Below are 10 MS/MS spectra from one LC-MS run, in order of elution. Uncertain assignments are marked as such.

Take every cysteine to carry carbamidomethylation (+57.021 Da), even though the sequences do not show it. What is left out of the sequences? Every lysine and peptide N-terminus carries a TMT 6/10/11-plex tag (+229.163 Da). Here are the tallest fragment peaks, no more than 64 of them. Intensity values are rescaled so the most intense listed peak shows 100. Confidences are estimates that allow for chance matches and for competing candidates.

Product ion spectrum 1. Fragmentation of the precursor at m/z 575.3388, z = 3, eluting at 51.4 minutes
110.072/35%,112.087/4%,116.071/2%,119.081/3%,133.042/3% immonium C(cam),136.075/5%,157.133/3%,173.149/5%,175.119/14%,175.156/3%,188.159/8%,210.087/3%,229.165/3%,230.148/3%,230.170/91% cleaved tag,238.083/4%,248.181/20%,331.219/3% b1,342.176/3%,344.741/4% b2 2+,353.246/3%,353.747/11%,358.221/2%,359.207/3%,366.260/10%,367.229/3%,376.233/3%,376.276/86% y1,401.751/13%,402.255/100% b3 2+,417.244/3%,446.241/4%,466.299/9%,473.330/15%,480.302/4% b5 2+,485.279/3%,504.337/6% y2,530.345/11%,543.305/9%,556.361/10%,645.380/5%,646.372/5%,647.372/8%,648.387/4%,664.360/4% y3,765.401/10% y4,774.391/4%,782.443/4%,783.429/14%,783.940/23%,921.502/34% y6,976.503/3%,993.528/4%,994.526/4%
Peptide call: TKN[Deamidated]GVTCQK (prob. 90%)
Mods: deamidation on N3; Protein's organism: Felis catus

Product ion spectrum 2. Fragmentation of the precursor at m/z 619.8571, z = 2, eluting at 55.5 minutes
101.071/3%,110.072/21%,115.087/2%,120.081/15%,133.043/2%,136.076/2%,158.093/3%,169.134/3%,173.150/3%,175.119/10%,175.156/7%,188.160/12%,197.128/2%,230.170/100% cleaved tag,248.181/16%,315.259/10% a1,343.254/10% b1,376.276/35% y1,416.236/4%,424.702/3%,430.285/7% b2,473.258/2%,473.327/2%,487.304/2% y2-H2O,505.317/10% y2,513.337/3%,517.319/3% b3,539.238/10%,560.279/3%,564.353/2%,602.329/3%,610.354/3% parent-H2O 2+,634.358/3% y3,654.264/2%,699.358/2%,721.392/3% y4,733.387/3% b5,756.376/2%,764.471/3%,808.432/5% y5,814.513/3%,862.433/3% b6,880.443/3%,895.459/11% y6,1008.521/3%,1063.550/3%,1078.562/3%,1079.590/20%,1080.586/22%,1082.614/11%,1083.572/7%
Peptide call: LSSSEEK at M+1 (prob. 99%)
Mods: only the fixed ones; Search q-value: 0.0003

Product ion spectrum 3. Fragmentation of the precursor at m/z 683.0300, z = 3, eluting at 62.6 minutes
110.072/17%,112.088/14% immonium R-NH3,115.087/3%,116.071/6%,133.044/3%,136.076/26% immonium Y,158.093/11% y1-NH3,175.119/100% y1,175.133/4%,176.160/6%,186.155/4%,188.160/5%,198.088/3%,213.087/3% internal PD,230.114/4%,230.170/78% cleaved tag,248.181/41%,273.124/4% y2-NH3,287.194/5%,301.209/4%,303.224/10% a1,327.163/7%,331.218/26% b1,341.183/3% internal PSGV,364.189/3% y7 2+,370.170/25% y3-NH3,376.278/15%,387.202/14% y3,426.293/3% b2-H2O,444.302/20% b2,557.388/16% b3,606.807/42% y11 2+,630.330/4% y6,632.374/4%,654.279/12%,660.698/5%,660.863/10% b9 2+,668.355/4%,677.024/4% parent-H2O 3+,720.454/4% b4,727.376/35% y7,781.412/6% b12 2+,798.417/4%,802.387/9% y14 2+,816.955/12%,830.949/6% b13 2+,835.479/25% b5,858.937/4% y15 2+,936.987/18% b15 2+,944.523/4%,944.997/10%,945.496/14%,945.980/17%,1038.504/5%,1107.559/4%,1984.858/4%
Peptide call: TIIYDNSNR[Methyl]PSGVPDR (prob. 85%)
Mods: methylation on R9; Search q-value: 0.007; Protein's organism: Felis catus

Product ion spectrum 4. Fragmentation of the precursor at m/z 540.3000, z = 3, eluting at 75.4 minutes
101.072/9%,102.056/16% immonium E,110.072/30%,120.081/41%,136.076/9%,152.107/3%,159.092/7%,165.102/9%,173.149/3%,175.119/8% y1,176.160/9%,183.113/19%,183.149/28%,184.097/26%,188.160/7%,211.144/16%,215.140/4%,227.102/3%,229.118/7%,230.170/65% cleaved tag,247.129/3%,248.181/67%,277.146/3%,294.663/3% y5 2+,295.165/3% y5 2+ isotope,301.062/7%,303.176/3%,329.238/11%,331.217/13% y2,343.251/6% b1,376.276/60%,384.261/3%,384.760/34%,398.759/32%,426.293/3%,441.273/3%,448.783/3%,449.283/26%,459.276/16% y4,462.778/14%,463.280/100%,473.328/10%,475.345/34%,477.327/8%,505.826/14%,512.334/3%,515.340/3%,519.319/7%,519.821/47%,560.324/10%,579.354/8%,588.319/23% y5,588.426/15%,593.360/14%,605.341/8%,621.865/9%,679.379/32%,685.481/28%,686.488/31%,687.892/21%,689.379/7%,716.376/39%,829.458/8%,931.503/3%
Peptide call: LSRSLDEEAGRR at M+1 (prob. 25%)

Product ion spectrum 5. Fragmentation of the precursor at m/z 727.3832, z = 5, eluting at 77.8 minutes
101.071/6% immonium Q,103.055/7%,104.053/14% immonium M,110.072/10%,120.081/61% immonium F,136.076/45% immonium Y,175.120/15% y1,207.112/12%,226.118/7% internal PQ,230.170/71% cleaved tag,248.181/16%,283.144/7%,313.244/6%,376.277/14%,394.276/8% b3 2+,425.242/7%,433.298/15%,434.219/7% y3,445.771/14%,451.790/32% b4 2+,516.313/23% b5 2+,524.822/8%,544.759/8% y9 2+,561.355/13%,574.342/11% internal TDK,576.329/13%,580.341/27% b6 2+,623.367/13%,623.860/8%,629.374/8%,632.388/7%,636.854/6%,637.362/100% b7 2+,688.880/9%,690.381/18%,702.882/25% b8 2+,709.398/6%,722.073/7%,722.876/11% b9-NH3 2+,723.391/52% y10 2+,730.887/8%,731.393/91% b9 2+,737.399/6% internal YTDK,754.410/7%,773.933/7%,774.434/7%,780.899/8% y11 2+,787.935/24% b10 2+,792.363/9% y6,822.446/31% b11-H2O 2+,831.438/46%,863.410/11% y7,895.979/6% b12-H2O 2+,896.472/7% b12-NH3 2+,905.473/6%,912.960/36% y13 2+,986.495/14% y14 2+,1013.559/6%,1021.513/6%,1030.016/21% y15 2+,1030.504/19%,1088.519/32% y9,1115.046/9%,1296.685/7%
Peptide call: SLKDEQNMGLSFYTDKPQATQEQMR (prob. 99%)
Mods: only the fixed ones; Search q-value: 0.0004

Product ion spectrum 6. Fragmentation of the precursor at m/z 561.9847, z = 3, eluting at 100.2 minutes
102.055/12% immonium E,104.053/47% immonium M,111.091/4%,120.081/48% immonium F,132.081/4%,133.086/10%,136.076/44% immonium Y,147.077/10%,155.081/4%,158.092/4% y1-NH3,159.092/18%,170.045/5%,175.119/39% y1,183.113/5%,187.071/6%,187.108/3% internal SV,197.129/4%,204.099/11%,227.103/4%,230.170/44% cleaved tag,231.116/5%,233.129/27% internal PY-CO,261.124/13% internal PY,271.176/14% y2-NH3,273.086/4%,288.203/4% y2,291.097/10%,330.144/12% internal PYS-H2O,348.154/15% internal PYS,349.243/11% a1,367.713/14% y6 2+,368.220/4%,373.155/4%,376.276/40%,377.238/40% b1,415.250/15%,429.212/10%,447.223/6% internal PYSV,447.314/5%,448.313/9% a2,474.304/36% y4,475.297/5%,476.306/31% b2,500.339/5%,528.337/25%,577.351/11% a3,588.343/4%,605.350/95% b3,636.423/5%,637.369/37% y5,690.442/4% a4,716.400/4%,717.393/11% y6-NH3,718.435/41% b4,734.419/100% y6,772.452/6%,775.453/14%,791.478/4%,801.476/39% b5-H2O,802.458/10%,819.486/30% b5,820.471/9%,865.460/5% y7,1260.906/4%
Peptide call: FVELTMPYSVIR (prob. 99%)
Mods: only the fixed ones; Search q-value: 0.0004

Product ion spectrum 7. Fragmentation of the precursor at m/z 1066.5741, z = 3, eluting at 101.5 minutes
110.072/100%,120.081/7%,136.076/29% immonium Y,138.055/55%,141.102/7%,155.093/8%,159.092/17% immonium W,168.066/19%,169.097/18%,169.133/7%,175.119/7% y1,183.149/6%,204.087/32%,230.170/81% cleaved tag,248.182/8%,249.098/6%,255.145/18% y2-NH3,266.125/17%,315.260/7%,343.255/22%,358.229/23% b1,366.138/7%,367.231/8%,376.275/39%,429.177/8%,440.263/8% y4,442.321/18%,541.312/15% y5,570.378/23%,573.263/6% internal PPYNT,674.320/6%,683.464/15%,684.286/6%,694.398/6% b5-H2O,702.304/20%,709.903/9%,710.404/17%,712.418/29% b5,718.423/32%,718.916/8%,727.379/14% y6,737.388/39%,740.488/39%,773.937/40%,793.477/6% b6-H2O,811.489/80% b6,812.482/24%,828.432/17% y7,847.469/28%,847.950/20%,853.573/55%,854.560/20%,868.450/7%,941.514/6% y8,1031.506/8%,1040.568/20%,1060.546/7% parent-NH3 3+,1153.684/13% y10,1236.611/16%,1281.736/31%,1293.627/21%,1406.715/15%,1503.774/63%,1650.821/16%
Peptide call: QPLGSVPPYNTEVTETTIVITWTPAPR at M+1 (prob. 65%) / QPLGSVPPYN[Deamidated]TEVTETTIVITWTPAPR (prob. 20%)
Deamidation and a 13C precursor both add about 1 Da.
Protein's organism: Felis catus

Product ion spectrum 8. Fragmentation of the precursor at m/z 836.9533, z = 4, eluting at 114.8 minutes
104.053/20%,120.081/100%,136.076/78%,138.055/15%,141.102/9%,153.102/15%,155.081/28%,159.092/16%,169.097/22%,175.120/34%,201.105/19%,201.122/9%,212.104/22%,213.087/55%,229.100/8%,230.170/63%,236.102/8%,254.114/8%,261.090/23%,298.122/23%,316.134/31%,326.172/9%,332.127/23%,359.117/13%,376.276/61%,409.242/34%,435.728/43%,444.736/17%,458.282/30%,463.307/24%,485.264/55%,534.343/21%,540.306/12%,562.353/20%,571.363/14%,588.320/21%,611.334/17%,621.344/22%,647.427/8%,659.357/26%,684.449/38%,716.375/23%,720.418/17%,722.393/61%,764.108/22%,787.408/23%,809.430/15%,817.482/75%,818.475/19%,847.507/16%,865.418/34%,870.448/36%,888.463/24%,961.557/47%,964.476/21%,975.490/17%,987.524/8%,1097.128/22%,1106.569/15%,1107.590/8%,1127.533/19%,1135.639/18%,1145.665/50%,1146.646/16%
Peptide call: no reliable match

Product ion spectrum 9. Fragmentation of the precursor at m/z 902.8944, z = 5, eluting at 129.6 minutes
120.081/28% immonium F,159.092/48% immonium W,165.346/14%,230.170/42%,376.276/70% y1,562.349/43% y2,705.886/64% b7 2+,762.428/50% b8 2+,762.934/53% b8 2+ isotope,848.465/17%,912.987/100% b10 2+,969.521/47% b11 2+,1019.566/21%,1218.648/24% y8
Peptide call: KYFPETWIWDLVAVDASGVAEVGVTVPDTITEWK at M+1 (prob. 60%)

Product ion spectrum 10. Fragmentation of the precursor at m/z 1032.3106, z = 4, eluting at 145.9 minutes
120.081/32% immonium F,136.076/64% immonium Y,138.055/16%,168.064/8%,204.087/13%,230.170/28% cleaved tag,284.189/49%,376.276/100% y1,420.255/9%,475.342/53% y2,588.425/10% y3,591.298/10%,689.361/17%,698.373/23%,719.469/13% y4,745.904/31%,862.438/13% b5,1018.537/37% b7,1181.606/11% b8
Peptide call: FIEENVGYITIIIFAQYIQEASFEEVEMLVK at M+2 (prob. 60%)

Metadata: Sample origin: Felis catus. Experimental condition: material: serum. The digest was prepared with trypsin. The instrument was Q Exactive.